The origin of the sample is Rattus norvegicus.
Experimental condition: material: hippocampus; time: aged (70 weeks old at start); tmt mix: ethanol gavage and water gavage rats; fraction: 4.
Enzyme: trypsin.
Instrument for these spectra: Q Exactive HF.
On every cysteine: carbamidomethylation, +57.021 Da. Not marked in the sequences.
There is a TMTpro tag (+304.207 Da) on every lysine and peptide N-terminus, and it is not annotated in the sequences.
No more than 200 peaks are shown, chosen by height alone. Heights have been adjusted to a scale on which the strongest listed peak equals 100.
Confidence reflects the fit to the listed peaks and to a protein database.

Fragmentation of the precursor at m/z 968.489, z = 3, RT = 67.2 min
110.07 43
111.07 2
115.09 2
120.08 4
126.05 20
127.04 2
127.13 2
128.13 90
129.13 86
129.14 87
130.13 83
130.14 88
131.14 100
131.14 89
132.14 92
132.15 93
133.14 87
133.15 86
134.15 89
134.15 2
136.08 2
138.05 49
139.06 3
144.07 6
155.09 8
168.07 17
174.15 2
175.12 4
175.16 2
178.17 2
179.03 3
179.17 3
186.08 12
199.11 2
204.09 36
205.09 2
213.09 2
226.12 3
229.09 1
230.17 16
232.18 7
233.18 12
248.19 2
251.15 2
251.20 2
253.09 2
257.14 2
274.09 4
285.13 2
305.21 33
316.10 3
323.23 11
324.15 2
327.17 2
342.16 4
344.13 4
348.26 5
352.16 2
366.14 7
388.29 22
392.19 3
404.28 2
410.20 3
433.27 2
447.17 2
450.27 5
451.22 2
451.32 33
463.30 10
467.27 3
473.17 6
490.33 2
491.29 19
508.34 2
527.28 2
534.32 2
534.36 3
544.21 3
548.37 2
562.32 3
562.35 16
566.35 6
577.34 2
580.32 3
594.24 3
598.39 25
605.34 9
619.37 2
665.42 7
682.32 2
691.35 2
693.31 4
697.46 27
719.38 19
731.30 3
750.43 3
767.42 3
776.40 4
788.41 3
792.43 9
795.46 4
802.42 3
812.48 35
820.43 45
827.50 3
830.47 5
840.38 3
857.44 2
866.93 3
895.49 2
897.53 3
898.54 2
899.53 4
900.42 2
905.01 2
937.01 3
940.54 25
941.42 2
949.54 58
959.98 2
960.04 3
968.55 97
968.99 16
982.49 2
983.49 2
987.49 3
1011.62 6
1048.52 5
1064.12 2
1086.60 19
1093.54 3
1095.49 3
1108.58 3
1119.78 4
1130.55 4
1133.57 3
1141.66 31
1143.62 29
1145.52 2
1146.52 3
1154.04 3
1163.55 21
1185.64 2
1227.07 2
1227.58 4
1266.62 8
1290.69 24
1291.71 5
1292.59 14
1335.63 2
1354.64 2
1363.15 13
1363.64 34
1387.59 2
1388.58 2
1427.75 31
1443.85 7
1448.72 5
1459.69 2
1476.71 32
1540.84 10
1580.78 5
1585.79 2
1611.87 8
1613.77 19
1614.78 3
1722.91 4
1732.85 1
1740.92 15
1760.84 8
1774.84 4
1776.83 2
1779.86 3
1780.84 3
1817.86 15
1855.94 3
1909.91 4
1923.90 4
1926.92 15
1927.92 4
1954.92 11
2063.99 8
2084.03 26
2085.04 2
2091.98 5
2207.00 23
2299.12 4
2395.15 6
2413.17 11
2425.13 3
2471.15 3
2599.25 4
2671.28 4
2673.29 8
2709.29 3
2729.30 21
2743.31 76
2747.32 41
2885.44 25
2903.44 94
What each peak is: y1 +K (451.32); y2 +F (598.39); y3 +V (697.46); y4 +D (812.48); y5 +H (949.54); y6 +H (1086.60); y7 +G (1143.62); y8 +F (1290.69); y9 +H (1427.75); y10 +L (1540.84); y11 +A (1611.87); y12 +E (1740.92); y13 +D (1855.94); y15 +PM (2084.03); y17 +NT (2299.12); y18 +N (2413.17); b1 +W (491.29); b2 +N (605.34); b3 +N (719.38); b4 +T (820.43); b6 +PM (1048.52); b7 +D (1163.55); b8 +E (1292.59); b9 +A (1363.64); b10 +L (1476.71); b11 +H (1613.77); b12 +F (1760.84); b13 +G (1817.86); b14 +H (1954.92); b15 +H (2091.98); b16 +D (2207.00); b18++ +VF (1227.07); y4-NH3 (795.46); y12-H2O (1722.91); y18-H2O (2395.15); b4-H2O (802.42); b7-NH3 (1146.52); b10-NH3 (1459.69); b13-H2O++ (900.42); b16-NH3++ (1095.49); a1 (463.30); a2 (577.34); a4 (792.43); a9 (1335.63); a10 (1448.72); a12 (1732.85); a14 (1926.92); a15 (2063.99); prec (2903.44); internal TP (199.11); internal NN (229.09); internal LH (251.15); internal HD (253.09); internal HF-CO (257.14); internal HF (285.13); internal HFG (342.16); internal PMD (344.13); internal HDV (352.16); internal GHHD (447.17); internal PMDE (473.17); internal PMDEA (544.21); H immonium (110.07); F immonium (120.08); cleaved tag (305.21); reporter ion (127.13); reporter ion (128.13); reporter ion (129.13); reporter ion (129.14); reporter ion (130.13); reporter ion (130.14); reporter ion (131.14); reporter ion (131.14); reporter ion (132.14); reporter ion (132.15); reporter ion (133.14); reporter ion (133.15); reporter ion (134.15); reporter ion (134.15); H immonium iso1 (111.07); b11 iso1 (1614.78); a14 iso1 (1927.92); y15 iso1 (2085.04)
Sequences that fit:
1) WNNTPMDEALHFGHHDVFK (99%)
Molecular formula: C120[13C]14H193N31[15N]4O35S | Theoretical neutral mass: 2902.4470 Da | Matched intensity: 70% | Cleavages seen: 17 of 18 | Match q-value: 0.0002 | Order not fixed by the main ion series: P5-M6